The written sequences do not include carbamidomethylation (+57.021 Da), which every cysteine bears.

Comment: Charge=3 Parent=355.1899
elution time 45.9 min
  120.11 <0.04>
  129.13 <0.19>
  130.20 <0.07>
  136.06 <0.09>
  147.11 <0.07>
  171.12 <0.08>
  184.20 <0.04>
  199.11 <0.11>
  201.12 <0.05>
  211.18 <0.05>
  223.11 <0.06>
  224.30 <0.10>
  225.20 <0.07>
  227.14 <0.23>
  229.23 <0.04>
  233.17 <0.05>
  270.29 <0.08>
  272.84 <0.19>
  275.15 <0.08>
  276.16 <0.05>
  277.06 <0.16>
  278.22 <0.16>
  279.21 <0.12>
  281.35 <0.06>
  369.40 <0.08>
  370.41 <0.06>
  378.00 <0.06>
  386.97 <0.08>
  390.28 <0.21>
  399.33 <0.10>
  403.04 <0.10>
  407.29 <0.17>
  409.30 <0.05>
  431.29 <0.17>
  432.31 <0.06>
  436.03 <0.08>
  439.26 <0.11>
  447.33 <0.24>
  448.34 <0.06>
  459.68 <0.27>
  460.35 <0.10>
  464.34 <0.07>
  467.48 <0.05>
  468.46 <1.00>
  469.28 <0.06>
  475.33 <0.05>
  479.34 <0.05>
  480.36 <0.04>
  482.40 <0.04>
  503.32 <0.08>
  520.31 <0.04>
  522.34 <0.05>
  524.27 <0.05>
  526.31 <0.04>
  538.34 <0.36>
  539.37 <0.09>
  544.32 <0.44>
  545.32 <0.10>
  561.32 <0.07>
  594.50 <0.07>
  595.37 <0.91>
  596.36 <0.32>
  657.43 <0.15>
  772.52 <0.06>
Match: KYDLPHYK
Assignment confidence: 99%
Mods: none; Formula: C51H74N12O13; Theoretical neutral mass: 1062.5498 Da; Mass error: -1.8 ppm; Backbone bonds with an ion: 6 of 7; Order not shown by the fragments: H6-Y7
What each peak is:
- y1-H2O, 129.13
- imm(Y), 136.06
- y1, 147.11
- y3 2+, 224.30
- y4 2+, 272.84
- b2-NH3, 275.15
- y6 2+, 386.97
- b3-NH3, 390.28
- b3, 407.29
- y3, 447.33
- y3 isotope, 448.34
- y7 2+, 468.46
- b4, 520.31
- y4, 544.32
- y4 isotope, 545.32
- y5, 657.43
- y6, 772.52

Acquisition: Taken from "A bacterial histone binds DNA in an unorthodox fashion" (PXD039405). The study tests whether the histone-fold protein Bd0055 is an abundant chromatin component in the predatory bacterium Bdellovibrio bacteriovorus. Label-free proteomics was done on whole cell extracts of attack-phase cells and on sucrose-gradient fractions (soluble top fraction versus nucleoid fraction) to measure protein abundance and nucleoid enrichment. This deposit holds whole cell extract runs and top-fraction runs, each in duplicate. Sample conditions: organism: Bdellovibrio bacteriovorus; material: cells; extract: sucrose gradient top fraction (soluble cytosolic proteins); method: LTQ Orbitrap Velos, CID, 120 min stepped gradient. Digestion enzyme: trypsin. Tandem mass spectra were obtained by CID. The fragment scans are low resolution (about ±0.5 m/z).